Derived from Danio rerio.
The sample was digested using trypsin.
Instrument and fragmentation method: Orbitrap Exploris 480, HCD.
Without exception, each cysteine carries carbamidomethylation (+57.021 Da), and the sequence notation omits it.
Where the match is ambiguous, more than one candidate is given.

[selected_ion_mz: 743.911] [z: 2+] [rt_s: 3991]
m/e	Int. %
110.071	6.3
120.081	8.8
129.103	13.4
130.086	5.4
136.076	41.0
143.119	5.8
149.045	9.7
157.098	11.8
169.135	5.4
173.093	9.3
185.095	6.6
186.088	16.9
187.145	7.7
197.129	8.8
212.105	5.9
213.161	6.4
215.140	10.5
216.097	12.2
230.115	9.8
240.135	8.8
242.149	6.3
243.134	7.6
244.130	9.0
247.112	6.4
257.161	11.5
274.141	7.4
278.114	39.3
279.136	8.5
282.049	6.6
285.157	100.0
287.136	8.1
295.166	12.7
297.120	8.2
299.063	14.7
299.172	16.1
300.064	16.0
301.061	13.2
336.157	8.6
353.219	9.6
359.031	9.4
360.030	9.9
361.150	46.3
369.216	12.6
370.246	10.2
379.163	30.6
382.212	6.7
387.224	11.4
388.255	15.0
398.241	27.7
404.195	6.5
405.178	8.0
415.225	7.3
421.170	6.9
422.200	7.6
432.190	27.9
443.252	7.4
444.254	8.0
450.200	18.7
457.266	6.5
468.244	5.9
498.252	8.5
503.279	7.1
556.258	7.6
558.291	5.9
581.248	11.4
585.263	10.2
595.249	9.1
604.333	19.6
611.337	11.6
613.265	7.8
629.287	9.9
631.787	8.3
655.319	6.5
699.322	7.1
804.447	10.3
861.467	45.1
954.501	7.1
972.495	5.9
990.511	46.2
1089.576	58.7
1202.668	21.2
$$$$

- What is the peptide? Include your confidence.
  VGQIVEGTVTDLQK
Reliability: 99%

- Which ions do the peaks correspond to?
  129.103 = a2, 130.086 = y1-NH3, 157.098 = b2, 257.161 = a3, 285.157 = b3, 299.172 = internal GQI, 370.246 = y3-H2O, 388.255 = y3, 398.241 = b4, 503.279 = y4, 604.333 = y5, 804.447 = y7, 861.467 = y8, 972.495 = y9-H2O, 990.511 = y9, 1089.576 = y10, 1202.668 = y11

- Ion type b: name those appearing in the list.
  b2, b3 and b4.